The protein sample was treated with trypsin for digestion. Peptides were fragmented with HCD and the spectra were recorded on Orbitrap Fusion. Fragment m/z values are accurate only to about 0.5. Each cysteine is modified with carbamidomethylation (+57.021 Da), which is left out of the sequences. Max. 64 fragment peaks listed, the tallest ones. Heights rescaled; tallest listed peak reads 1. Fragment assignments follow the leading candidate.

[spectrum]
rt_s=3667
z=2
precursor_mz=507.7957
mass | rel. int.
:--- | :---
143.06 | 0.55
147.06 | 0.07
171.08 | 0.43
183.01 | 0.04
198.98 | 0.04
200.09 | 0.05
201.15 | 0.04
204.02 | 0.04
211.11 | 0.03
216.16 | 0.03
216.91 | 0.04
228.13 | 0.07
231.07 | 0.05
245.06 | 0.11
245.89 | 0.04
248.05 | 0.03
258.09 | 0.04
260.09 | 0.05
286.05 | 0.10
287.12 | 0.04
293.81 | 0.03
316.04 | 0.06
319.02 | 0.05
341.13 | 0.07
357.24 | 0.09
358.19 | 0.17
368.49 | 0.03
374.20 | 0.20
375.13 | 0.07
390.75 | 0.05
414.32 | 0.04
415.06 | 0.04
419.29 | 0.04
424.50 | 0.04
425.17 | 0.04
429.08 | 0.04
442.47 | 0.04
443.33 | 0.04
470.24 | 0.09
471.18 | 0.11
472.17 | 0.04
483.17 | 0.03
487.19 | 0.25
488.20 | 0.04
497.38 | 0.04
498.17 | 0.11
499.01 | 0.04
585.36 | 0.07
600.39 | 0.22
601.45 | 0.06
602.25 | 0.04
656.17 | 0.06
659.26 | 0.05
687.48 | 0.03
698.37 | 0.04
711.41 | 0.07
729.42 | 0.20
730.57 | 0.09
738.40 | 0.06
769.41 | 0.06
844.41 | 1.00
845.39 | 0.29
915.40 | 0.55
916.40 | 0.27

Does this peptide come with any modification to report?
Modifications to report: none.

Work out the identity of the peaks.
- 147.06: y1
- 260.09: y2
- 374.20: y3
- 487.19: y4
- 600.39: y5
- 729.42: y6
- 844.41: y7
- 915.40: y8
- 171.08: b2
- 286.05: b3
- 415.06: b4
- 357.24: y3-NH3
- 470.24: y4-NH3
- 711.41: y6-H2O
- 738.40: b7-NH3
- 143.06: a2
- 258.09: a3
- 375.13: y3 iso1
- 488.20: y4 iso1
- 601.45: y5 iso1
- 730.57: y6 iso1
- 845.39: y7 iso1
- 916.40: y8 iso1

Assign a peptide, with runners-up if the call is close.
VADELLNIK (99%)

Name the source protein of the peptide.
Cyclic-di-AMP phosphodiesterase (HMPREF0389_01693, E8RK94), residues 579 to 587.

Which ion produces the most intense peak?
For m/z 844.41, the assignment is y7: the last 7 residues (DELLNIK), charge 1+.